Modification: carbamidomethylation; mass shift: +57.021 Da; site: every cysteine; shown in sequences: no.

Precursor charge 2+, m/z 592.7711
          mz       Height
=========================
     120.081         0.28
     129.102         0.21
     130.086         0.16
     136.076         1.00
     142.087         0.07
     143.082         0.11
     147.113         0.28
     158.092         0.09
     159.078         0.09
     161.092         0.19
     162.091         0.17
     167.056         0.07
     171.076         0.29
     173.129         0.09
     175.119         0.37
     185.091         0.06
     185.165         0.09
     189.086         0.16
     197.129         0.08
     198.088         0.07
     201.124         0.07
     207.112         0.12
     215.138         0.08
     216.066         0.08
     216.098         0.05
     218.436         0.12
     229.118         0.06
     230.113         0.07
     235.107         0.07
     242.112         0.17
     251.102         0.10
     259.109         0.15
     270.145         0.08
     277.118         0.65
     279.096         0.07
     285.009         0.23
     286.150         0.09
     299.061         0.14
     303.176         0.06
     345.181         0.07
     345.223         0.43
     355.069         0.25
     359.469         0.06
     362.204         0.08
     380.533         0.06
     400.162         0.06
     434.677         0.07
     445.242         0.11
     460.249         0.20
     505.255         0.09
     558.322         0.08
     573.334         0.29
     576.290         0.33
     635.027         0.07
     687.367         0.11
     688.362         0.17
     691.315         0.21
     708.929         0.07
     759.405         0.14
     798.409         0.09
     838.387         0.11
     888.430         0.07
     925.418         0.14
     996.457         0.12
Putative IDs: {"TSASFDAAMQR": "secure"}
PTMs: none
Chemical formula: C48H77N15O18S
Error: -1.3 ppm
From protein: Pyrimidine-specific carbamoyl phosphate synthase-aspartate carbamoyl transferase (KXV57_007720, A0A229XTP9)
Location: 2007-2017
Order taken from the database: T1-S2, A8-M9
Ion assignments: 120.081 imm. F | 158.092 y1-17 | 161.092 a2 | 171.076 b2-18 | 175.119 y1 | 189.086 b2 | 242.112 b3-18 | 286.150 y2-17 | 303.176 y2 | 505.255 y4 | 576.290 y5 | 691.315 y6 | 838.387 y7 | 925.418 y8 | 996.457 y9

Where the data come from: The sample comes from Aspergillus fumigatus CEA10. Experimental condition: strain: CEA10; extract: SDS buffer extract. For digestion, trypsin was used. Recorded on Q Exactive HF.